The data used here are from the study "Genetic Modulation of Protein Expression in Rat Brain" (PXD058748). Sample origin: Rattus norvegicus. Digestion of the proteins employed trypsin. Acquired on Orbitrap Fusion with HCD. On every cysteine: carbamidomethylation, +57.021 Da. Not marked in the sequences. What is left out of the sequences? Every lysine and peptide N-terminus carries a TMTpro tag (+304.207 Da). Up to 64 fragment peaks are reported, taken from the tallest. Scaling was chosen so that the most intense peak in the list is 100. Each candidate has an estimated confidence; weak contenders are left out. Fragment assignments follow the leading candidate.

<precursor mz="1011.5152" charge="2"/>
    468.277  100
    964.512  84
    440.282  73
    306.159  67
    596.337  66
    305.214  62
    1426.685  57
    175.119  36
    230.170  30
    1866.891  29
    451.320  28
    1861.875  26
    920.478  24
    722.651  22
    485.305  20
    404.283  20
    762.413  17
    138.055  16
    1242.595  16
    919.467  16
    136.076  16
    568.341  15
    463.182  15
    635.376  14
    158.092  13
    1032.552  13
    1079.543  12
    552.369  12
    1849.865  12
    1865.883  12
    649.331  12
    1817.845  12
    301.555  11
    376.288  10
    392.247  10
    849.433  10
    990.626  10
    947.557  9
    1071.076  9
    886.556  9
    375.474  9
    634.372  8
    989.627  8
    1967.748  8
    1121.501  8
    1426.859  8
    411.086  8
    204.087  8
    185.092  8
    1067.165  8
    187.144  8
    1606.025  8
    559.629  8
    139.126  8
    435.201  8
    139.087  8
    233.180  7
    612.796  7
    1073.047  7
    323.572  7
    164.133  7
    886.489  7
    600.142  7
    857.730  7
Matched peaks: 175.119 [y1 +R], 306.159 [y2 +M], 435.201 [y3 +E], 649.331 [y5 +LT], 762.413 [y6 +I], 964.512 [y8 +TT], 1079.543 [y9 +D], 1242.595 [y10 +Y], 1426.685 [y12 +PS], 468.277 [b1 +Y], 596.337 [b2 +Q], 158.092 [y1-17], 612.796 [y10-18(2+)], 440.282 [a1], 568.341 [a2], 185.092 [int(PS)], 463.182 [int(PSYD)], 136.076 [imm(Y)], 305.214 [tag ion]
Top hit: YQPSYDTTILTEMR, very strong, 99%
Elemental formula: C83[13C]7H141N19[15N]2O29S
Theoretical neutral mass: 2021.0100 Da
Cleavages seen: 10 of 13
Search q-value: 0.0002